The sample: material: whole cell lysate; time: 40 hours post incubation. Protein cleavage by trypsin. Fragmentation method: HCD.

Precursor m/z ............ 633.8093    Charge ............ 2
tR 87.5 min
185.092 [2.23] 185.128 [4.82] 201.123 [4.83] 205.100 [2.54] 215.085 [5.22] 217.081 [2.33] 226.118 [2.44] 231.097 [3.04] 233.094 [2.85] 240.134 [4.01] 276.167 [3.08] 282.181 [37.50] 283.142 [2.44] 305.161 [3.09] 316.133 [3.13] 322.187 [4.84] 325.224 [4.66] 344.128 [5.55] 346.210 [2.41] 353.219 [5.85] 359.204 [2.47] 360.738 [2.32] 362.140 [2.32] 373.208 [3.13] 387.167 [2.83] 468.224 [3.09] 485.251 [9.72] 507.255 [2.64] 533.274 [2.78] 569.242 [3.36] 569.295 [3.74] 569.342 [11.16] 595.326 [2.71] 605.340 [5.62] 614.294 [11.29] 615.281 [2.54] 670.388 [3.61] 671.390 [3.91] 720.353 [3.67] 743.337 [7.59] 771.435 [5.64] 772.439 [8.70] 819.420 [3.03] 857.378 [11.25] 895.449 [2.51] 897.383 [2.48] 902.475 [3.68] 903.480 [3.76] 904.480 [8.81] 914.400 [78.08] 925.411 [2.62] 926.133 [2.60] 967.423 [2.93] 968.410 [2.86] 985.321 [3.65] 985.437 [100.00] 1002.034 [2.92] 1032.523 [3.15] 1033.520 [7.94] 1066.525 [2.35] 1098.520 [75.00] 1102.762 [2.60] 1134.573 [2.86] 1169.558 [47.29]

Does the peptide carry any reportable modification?
Negative.

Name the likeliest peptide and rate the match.
PALAGNEEYFR
P(correct): 99%

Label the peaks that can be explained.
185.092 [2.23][unassigned] 185.128 [4.82][internal-AL] 201.123 [4.83][unassigned] 205.100 [2.54][unassigned] 215.085 [5.22][unassigned] 217.081 [2.33][unassigned] 226.118 [2.44][unassigned] 231.097 [3.04][unassigned] 233.094 [2.85][unassigned] 240.134 [4.01][unassigned] 276.167 [3.08][unassigned] 282.181 [37.50][b3+] 283.142 [2.44][unassigned] 305.161 [3.09][y2-NH3+] 316.133 [3.13][unassigned] 322.187 [4.84][y2+] 325.224 [4.66][a4+] 344.128 [5.55][unassigned] 346.210 [2.41][unassigned] 353.219 [5.85][b4+] 359.204 [2.47][unassigned] 360.738 [2.32][unassigned] 362.140 [2.32][unassigned] 373.208 [3.13][unassigned] 387.167 [2.83][unassigned] 468.224 [3.09][y3-NH3+] 485.251 [9.72][y3+] 507.255 [2.64][b6-NH3+] 533.274 [2.78][unassigned] 569.242 [3.36][unassigned] 569.295 [3.74][unassigned] 569.342 [11.16][unassigned] 595.326 [2.71][unassigned] 605.340 [5.62][unassigned] 614.294 [11.29][y4+] 615.281 [2.54][unassigned] 670.388 [3.61][unassigned] 671.390 [3.91][unassigned] 720.353 [3.67][unassigned] 743.337 [7.59][y5+] 771.435 [5.64][unassigned] 772.439 [8.70][unassigned] 819.420 [3.03][unassigned] 857.378 [11.25][y6+] 895.449 [2.51][unassigned] 897.383 [2.48][unassigned] 902.475 [3.68][unassigned] 903.480 [3.76][unassigned] 904.480 [8.81][unassigned] 914.400 [78.08][y7+] 925.411 [2.62][unassigned] 926.133 [2.60][unassigned] 967.423 [2.93][y8-H2O+] 968.410 [2.86][y8-NH3+] 985.321 [3.65][unassigned] 985.437 [100.00][y8+] 1002.034 [2.92][unassigned] 1032.523 [3.15][unassigned] 1033.520 [7.94][unassigned] 1066.525 [2.35][unassigned] 1098.520 [75.00][y9+] 1102.762 [2.60][unassigned] 1134.573 [2.86][unassigned] 1169.558 [47.29][y10+]

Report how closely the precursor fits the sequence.
The calculated m/z equals 633.8093; accordingly, the error equals 0.0 ppm.

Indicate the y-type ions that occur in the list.
y2, y3, y4, y5, y6, y7, y8, y9 and y10.